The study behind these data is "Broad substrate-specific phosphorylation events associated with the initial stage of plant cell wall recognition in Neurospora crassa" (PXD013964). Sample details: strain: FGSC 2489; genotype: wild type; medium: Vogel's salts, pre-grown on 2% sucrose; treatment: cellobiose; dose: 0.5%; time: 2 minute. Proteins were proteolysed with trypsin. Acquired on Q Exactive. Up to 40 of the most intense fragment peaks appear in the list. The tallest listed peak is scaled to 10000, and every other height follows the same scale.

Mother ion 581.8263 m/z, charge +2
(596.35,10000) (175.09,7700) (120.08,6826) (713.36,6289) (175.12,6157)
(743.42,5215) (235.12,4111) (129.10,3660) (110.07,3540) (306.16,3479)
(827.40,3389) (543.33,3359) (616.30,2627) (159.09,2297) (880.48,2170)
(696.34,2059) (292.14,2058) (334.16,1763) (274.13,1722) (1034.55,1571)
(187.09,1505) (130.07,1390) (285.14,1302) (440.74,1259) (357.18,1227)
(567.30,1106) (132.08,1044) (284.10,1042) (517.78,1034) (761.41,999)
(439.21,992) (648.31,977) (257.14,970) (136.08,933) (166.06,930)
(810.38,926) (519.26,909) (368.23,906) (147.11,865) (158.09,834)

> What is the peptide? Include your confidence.
#1 KGPHFPNPLR, very high, 99%

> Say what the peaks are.
immonium H = 110.07, immonium F = 120.08, y1-NH3 = 158.09, y1 = 175.12, internal PH = 235.12, internal HF-CO = 257.14, internal HF = 285.14, internal GPH = 292.14, y3-NH3 = 368.23, internal GPHF = 439.21, y7²⁺ = 440.74, y9²⁺ = 517.78, b5 = 567.30, y5 = 596.35, y6 = 743.42, y7 = 880.48, y9 = 1034.55